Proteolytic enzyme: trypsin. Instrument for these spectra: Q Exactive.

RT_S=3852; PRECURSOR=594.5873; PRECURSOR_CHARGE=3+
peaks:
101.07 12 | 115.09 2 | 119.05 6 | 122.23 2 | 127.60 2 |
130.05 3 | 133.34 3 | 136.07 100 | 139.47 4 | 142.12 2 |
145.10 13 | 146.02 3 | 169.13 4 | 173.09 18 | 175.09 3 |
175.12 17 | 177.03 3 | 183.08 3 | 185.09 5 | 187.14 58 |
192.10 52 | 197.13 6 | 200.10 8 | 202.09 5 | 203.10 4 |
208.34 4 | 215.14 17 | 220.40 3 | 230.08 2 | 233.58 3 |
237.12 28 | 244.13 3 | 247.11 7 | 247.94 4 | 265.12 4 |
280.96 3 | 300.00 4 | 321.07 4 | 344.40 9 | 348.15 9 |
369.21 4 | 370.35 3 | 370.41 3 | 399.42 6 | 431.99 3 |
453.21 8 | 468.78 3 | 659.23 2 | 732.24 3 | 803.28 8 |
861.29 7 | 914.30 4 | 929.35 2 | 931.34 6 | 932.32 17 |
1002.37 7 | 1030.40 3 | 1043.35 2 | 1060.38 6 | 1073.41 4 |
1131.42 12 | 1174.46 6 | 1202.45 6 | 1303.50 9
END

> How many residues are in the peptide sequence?
13 amino acid residues.

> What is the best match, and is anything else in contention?
YTTITAAQAC[Glutathione]YDR
Match confidence: probable

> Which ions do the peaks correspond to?
101.07 imm(Q); 136.07 imm(Y); 145.10 TA-CO internal; 173.09 TA internal; 175.12 y1; 185.09 TT-H2O internal; 187.14 TI-CO internal; 197.13 TI-H2O internal; 200.10 AQ internal; 203.10 TT internal; 215.14 TI internal; 237.12 a2; 244.13 TAA internal; 247.11 b2-H2O; 265.12 b2; 348.15 b3-H2O; 453.21 y3; 861.29 y4; 914.30 y5-H2O; 932.32 y5; 1043.35 y6-NH3; 1060.38 y6; 1131.42 y7; 1202.45 y8; 1303.50 y9

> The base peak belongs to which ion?
That's imm(Y) at m/z 136.07, in other words the immonium ion of tyrosine.

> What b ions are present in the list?
b2.

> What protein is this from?
DNA polymerase (2, P03680, Bacillus phage), residues 439 to 451.